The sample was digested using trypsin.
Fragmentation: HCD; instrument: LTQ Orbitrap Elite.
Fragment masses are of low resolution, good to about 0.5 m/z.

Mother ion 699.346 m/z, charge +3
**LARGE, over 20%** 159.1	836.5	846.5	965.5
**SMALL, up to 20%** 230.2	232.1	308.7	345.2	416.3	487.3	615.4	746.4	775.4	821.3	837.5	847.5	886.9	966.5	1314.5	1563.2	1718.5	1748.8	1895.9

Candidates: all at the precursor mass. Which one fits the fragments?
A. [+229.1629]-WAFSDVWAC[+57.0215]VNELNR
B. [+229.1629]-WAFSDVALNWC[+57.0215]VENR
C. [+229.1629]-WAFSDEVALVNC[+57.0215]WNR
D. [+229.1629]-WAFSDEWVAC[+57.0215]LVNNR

Option D, [+229.1629]-WAFSDEWVAC[+57.0215]LVNNR.

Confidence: 99%
Ion assignments: 159.1 -> imm(W) | 416.3 -> b1 | 487.3 -> b2 | 615.4 -> y5 | 775.4 -> y6 | 836.5 -> b5 | 837.5 -> b5 13C | 846.5 -> y7 | 965.5 -> b6 | 966.5 -> b6 13C